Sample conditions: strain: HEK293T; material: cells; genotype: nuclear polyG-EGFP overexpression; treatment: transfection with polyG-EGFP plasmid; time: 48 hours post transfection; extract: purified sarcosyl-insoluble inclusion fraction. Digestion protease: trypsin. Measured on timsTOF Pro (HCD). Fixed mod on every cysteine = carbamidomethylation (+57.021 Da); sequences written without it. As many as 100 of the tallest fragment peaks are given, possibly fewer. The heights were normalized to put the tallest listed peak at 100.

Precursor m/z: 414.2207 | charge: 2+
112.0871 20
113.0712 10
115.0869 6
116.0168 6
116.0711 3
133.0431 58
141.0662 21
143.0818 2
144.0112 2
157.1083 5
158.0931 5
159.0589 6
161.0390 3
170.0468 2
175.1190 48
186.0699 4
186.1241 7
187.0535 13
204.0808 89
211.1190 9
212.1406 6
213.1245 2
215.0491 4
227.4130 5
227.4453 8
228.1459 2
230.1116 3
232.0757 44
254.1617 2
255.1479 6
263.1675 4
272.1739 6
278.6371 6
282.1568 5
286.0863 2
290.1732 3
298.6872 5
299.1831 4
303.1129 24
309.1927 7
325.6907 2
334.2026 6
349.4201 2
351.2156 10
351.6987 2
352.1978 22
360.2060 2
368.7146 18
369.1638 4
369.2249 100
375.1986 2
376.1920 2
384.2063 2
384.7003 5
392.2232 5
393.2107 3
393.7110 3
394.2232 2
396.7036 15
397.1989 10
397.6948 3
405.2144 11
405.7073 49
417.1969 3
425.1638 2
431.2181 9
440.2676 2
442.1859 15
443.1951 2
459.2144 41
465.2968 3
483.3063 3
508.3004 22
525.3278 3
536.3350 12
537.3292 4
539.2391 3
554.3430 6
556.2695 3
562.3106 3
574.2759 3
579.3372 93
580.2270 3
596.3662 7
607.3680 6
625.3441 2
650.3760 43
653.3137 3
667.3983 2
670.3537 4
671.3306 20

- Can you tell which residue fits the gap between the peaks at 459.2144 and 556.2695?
  Here the gap is 97.0551, a match for proline (P) with its residue mass of 97.0528.

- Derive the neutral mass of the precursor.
  826.427 Da, found by subtracting 1.00728 from the m/z and multiplying the difference by 2.

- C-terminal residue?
  Arginine, written R.

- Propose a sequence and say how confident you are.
  CAARPPR - very strong, 99%

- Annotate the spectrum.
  {"112.0871": "immonium R-17", "115.0869": "AA-28 internal", "133.0431": "a1", "143.0818": "AA internal", "157.1083": "y1-18", "158.0931": "y1-17", "175.1190": "y1", "204.0808": "a2", "228.1459": "AR internal", "230.1116": "b4^2", "232.0757": "b2", "254.1617": "y2-18", "255.1479": "y2-17", "263.1675": "y4^2", "272.1739": "y2", "278.6371": "b5^2", "290.1732": "y5-17^2", "298.6872": "y5^2", "299.1831": "AAR internal", "303.1129": "b3", "325.6907": "y6-17^2", "334.2026": "y6^2", "351.2156": "y3-18", "352.1978": "y3-17", "369.2249": "y3", "405.2144": "precursor-18^2", "405.7073": "precursor-17^2", "431.2181": "a4", "442.1859": "b4-17", "459.2144": "b4", "508.3004": "y4-17", "525.3278": "y4", "539.2391": "b5-17", "556.2695": "b5", "579.3372": "y5-17", "596.3662": "y5", "650.3760": "y6-17", "653.3137": "b6", "667.3983": "y6"}